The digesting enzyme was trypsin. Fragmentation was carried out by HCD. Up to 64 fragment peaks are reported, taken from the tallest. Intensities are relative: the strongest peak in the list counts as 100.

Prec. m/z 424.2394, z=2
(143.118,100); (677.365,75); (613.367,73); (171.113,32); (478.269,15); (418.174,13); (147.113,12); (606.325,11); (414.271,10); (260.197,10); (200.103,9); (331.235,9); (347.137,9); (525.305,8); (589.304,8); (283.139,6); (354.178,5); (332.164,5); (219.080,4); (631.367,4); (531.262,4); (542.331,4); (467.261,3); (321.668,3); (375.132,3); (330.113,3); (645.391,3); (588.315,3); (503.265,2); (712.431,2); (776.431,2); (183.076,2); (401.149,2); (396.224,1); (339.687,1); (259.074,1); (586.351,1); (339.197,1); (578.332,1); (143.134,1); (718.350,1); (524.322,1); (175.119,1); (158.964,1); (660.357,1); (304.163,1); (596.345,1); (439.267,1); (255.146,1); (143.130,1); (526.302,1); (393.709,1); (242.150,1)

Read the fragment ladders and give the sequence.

A precursor at m/z 424.2394 with charge 2+ means a neutral mass of 846.464 Da.

y series, read from the C-terminus, starting from water plus a proton (19.018):
y1 147.113: +128.095 = K
y2 260.197: +113.084 = L/I
y3 331.235: +71.038 = A
y4 478.269: +147.034 = M(+15.99)
y5 606.325: +128.056 = Q
y6 677.365: +71.040 = A
y7 776.431: +99.066 = V
Taking the last y ion from MH+ leaves 71.04 = A

b series, reading in from the N-terminus, initial value a proton (1.007):
b2 171.113: +170.106 = maybe A + V, or G + L/I; order not shown
b3 242.150: +71.037 = A

Peptide: AVAQM(ox)ALK | calculated mass: 846.463 Da. The steps do not tell L from I, so the letters chosen there are not shown by the ladders.

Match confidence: 99%
Fragment ions:
143.118	a2
147.113	y1
171.113	b2
200.103	AQ internal
219.080	M(ox)A internal
242.150	b3
260.197	y2
331.235	y3
332.164	M(ox)AL internal
347.137	AQM(ox) internal
414.271	y4-CH4SO
418.174	AQM(ox)A internal
478.269	y4
542.331	y5-CH4SO
589.304	y5-NH3
606.325	y5
613.367	y6-CH4SO
677.365	y6
712.431	y7-CH4SO
776.431	y7